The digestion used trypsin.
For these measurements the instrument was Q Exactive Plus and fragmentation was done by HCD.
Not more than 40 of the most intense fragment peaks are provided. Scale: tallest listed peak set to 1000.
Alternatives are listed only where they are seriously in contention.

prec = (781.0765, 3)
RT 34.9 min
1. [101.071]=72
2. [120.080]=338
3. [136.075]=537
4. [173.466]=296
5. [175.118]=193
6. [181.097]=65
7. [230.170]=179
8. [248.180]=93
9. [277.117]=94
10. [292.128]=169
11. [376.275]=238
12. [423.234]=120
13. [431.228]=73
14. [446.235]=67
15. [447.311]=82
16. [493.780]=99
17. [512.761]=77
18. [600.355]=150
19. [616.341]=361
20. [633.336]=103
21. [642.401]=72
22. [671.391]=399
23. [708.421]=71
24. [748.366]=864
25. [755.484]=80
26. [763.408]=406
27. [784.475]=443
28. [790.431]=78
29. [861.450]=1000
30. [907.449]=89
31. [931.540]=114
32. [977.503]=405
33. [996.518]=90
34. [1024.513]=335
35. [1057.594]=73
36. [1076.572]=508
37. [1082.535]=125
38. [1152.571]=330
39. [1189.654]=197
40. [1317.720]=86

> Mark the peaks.
Imm-Q 101.071, Imm-F 120.080, Imm-Y 136.075, y(1) 175.118, tag ion 230.170, int YQ 292.128, y(4) 446.235, y(6) 616.341, b(4) 633.336, b(5) 748.366, y(7) 763.408, b(6) 861.450, y(9) 977.503, a(7) 996.518, b(7) 1024.513, y(10) 1076.572, b(8) 1152.571, y(11) 1189.654, y(12) 1317.720

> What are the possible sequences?
(tmt)-TSTNDLYQIVDVFGIEAAR - confident